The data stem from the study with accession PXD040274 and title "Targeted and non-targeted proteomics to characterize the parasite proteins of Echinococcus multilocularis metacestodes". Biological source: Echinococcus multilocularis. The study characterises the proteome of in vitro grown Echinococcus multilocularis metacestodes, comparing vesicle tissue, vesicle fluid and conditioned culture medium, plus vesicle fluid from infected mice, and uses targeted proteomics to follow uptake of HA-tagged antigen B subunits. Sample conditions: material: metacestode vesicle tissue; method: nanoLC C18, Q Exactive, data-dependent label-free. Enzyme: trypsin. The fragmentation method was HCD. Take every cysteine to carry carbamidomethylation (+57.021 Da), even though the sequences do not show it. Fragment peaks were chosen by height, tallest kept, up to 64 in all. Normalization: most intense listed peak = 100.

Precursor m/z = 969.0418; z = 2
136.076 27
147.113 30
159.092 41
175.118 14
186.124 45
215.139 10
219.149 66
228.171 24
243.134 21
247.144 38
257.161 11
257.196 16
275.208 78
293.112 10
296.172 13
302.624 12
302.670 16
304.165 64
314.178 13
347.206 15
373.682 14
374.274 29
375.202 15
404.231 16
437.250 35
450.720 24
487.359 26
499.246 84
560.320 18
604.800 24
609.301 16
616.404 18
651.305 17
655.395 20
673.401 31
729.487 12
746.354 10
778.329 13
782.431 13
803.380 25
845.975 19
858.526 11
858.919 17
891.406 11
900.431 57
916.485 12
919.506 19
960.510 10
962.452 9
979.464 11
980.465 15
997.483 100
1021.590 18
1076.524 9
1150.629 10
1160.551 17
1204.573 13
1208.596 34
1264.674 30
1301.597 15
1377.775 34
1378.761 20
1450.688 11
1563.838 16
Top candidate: VFGAGKLNEYEIELVKK (confident)
Mods: none
Calculated monoisotopic mass: 1936.0670 Da
Share of listed intensity explained: 54%
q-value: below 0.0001
Protein: Malate dehydrogenase (EmuJ_001185000, A0A068Y0L2)
Measured neutral mass: 1936.069 Da
Assigned peaks: 147.11: y1, 275.21: y2, 374.27: y3, 487.36: y4, 616.40: y5, 729.49: y6, 858.53: y7, 1021.59: y8, 1150.63: y9, 1264.67: y10, 1377.78: y11, 845.98: y15(2+), 919.51: y16(2+), 247.14: b2, 304.17: b3, 375.20: b4, 560.32: b6, 673.40: b7, 916.49: b9, 1208.60: b11, 604.80: b11(2+), 257.20: y2-H2O, 655.40: b7-H2O, 219.15: a2, 347.21: a4, 186.12: internal GK, 215.14: internal EI-CO, 228.17: internal VK, 243.13: internal EI, 257.16: internal AGK, 293.11: internal EY, 136.08: immonium Y